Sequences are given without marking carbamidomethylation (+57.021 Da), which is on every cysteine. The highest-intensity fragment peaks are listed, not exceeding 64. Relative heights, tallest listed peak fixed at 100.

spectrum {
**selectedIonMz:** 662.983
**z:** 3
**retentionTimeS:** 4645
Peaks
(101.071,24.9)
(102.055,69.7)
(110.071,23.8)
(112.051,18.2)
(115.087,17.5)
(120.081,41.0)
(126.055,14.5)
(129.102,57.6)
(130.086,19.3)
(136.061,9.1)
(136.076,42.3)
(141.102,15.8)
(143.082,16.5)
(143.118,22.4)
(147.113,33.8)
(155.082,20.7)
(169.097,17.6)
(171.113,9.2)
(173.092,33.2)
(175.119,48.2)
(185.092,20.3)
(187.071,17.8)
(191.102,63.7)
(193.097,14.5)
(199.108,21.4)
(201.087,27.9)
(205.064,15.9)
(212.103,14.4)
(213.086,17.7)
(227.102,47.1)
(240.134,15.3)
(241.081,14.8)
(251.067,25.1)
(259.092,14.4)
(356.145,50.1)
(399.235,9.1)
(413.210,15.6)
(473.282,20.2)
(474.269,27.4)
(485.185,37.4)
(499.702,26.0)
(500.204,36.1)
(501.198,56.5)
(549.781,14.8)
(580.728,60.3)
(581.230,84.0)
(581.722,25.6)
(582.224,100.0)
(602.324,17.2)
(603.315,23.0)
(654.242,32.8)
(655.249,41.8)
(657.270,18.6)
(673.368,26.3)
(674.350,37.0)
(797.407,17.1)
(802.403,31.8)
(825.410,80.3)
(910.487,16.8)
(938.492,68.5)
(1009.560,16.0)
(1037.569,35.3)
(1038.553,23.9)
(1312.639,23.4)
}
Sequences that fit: {"IERPAEEIVGM(ox)APEEETA": "good"}
Modified residues: oxidation on M11; Formula: C83H135N21O33S; Theoretical neutral mass: 1985.9252 Da; Explained intensity: 22%; Cleavages seen: 6 of 17; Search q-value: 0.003; Neutral mass: 1985.927 Da
Ions assigned: y2 (191.10), b3 (399.24), b7 (825.41), b7^2+ (413.21), b8 (938.49), b9 (1037.57), b12 (1312.64), y2-18 (173.09), y6-18 (657.27), b4-17^2+ (240.13), Imm-E (102.06)

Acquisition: Sample from Chlorella vulgaris. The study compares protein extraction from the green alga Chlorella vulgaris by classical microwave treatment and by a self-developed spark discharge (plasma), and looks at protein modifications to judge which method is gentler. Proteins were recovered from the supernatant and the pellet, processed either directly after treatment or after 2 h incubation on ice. Sample conditions: material: whole cells; treatment: spark discharge; extract: pellet; time: directly processed. The sample was digested using trypsin. Acquisition: HCD on Q Exactive.